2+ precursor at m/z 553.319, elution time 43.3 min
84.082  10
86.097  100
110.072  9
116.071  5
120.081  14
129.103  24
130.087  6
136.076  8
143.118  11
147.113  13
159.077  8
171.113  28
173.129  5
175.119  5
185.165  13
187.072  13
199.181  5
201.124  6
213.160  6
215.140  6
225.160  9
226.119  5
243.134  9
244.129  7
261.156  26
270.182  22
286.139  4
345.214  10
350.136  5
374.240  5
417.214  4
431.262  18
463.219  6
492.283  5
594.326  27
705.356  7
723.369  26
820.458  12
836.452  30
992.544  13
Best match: LGVLEYGINK (0.99)
Mods: none; Molecular formula: C51H84N12O15; Monoisotopic mass: 1104.6179 Da; Share of listed intensity explained: 78%; Bond coverage: 9 of 9; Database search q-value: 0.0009; Residues whose order the peaks leave open: none
Fragment assignments:
Imm-K-NH3 84.08
Imm-L/I 86.10
y1-H2O 129.10
y1-NH3 130.09
Imm-Y 136.08
a2 143.12
y1 147.11
b2 171.11
int. VL-CO 185.17
int. VL 213.16
int. LE-CO 215.14
int. LE 243.13
y2-NH3 244.13
y2 261.16
b3 270.18
int. EYG 350.14
y3 374.24
y4 431.26
int. LEYG 463.22
y5 594.33
y6-H2O 705.36
y6 723.37
y7 836.45
y9 992.54
Looks chimeric with: DAVSLQFPTK/2 at m/z 553.30, with b2 187.07, b3 286.14, y3 345.21, y4 492.28, y7 820.46

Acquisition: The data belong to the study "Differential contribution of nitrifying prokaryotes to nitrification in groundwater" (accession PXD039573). Recorded for this sample: material: groundwater filter biomass (0.2 µm); setting: karstic carbonate rock aquifer groundwater; extract: phenol-chloroform protein extract, in-gel tryptic digest. Peptides were generated by digestion with trypsin. The spectra come from Q Exactive HF, and fragmentation was by HCD.